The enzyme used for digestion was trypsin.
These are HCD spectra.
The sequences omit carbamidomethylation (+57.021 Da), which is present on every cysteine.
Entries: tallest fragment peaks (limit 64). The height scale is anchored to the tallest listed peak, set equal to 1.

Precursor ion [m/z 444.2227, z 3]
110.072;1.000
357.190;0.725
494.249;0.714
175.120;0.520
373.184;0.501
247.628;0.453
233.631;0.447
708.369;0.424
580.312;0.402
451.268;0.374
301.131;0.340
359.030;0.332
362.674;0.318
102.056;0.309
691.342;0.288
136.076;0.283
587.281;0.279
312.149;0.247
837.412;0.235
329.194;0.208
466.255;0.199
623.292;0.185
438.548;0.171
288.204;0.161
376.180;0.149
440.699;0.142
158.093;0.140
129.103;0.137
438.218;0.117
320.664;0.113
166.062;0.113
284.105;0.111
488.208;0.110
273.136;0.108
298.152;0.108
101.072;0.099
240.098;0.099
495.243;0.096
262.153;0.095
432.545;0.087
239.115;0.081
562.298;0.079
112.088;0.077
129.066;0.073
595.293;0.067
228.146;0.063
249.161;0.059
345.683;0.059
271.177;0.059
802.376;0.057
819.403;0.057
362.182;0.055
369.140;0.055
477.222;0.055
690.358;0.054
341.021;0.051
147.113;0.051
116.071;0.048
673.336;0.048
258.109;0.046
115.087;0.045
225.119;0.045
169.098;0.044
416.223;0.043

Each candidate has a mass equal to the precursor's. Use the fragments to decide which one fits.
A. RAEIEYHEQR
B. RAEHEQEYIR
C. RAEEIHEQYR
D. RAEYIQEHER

Answer: B
Matched b and y ions per candidate: 3 for A, 14 for B, 4 for C and 3 for D.

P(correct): 0.99
Peak assignments:
101.072	Q immonium
102.056	E immonium
110.072	H immonium
112.088	R-NH3 immonium
136.076	Y immonium
158.093	y(1)-NH3
175.120	y(1)
228.146	b(2)
239.115	b(4)-NH3^2
240.098	internal EQ-H2O
247.628	b(4)^2
258.109	internal EQ
271.177	y(2)-NH3
288.204	y(2)
312.149	b(5)^2
329.194	a(3)
345.683	y(5)-H2O^2
357.190	b(3)
376.180	b(6)^2
438.218	precursor-H2O^3
438.548	precursor-NH3^3
440.699	b(7)^2
451.268	y(3)
466.255	a(4)
477.222	b(4)-NH3
494.249	b(4)
562.298	y(4)-H2O
580.312	y(4)
595.293	a(5)
623.292	b(5)
690.358	y(5)-H2O
691.342	y(5)-NH3
708.369	y(5)
819.403	y(6)-H2O
837.412	y(6)